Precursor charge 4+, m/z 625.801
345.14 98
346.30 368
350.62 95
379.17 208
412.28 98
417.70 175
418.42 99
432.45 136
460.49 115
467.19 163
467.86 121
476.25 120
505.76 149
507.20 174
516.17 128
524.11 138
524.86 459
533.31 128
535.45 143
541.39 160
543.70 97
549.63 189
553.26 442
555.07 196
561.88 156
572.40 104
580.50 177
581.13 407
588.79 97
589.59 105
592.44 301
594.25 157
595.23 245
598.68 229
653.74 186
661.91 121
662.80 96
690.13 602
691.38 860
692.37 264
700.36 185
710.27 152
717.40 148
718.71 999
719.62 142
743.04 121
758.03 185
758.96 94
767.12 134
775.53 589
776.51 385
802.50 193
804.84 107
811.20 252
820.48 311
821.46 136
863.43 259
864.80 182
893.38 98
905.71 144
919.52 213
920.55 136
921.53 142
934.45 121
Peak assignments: 718.71: y13(2+); 691.38: y6; 690.13: y12(2+); 775.53: y14(2+); 581.13: y10(2+); 346.30: y6(2+); 820.48: y7; 692.37: y6 13C; 811.20: y15(2+); 919.52: y8; 379.17: y3; 507.20: y4; 594.25: y5; 561.88: b10(2+); 717.40: b6; 905.71: b16(2+); 821.46: y7 13C; 920.55: y8 13C; 533.31: b9(2+); 476.25: b8(2+); 460.49: y8(2+) or y12(3+)
Peptide: QFC(+57.02)HSGYANGFALKVEPSQFGR
Match probability: 99%
Calculated monoisotopic mass: 2499.1754 Da
Intensity explained: 47%
Order not shown by the fragments: Q1-G6, F11-A12, L13-K14, F20-R22

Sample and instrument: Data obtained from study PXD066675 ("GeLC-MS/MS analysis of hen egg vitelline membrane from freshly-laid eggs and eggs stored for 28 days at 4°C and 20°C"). organism=Gallus gallus. The study asks how the proteome of the hen egg vitelline membrane changes during 28 days of egg storage at 4 °C and at 20 °C. Membranes from freshly laid eggs and from stored eggs were pooled (six pools of four eggs per condition) and analysed by label-free GeLC-MS/MS in technical triplicate. enzyme=trypsin. Acquisition instrument: LTQ Orbitrap Velos. Fragment tolerance: 0.5 m/z.